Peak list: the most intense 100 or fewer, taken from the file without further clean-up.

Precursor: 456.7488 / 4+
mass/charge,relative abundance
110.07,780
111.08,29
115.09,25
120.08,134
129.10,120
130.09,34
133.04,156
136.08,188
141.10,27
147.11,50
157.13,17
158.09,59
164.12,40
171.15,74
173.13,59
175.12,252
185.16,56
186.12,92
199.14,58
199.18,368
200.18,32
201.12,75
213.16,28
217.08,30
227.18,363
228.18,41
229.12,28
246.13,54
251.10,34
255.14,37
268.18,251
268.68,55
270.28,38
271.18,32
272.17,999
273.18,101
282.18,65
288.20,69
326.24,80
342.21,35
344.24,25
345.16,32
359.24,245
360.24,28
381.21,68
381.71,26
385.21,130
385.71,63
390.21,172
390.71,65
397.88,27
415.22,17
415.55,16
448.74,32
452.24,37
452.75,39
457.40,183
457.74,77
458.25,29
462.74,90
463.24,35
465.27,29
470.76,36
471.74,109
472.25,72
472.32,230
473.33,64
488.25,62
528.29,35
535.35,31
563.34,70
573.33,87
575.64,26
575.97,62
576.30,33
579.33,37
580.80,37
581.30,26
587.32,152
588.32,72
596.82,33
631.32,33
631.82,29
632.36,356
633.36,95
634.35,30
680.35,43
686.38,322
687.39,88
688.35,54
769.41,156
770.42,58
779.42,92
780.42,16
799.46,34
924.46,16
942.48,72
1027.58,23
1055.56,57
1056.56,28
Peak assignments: [(175.12, "y1"), (288.20, "y2"), (359.24, "y3"), (472.32, "y4"), (632.36, "y5"), (769.41, "y6"), (385.21, "y6++"), (580.80, "y9++"), (631.32, "y10++"), (575.64, "y14+++"), (213.16, "b2"), (563.34, "b5"), (282.18, "b5++"), (779.42, "b7"), (390.21, "b7++"), (942.48, "b8"), (471.74, "b8++"), (1055.56, "b9"), (528.29, "b9++"), (596.82, "b10++"), (158.09, "y1-NH3"), (271.18, "y2-NH3"), (342.21, "y3-NH3"), (381.21, "b7-H2O++"), (462.74, "b8-H2O++"), (185.16, "a2"), (535.35, "a5"), (1027.58, "a9"), (452.24, "p-H2O++++"), (217.08, "TD internal"), (345.16, "C(cam)LA internal"), (458.25, "C(cam)LAL internal"), (110.07, "imm. H"), (133.04, "imm. C(cam)"), (136.08, "imm. Y"), (111.08, "imm. H isotope"), (360.24, "y3 isotope"), (381.71, "b7-H2O++ isotope"), (385.71, "y6++ isotope"), (390.71, "b7++ isotope"), (463.24, "b8-H2O++ isotope"), (472.25, "b8++ isotope"), (473.33, "y4 isotope"), (581.30, "y9++ isotope"), (631.82, "y10++ isotope"), (633.36, "y5 isotope"), (634.35, "y5 2nd isotope"), (770.42, "y6 isotope"), (780.42, "b7 isotope"), (1056.56, "b9 isotope")]
Sequence: VLRGHTDYIHC(cam)LALR (confident)
Formula: C80H130N26O21S
Precursor mass error: +2.0 ppm
Bonds covered: 12 of 14
Taxon: Homo sapiens
Neutral mass: 1822.966 Da

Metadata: The sample derives from Homo sapiens. Sample conditions: material: peripheral blood mononuclear cells; treatment: inflammatory stimulation plus dexamethasone; extract: nuclear proteins; method: Q Exactive LC-MS/MS. Enzymatic digestion was performed using trypsin. Precursors were fragmented using HCD.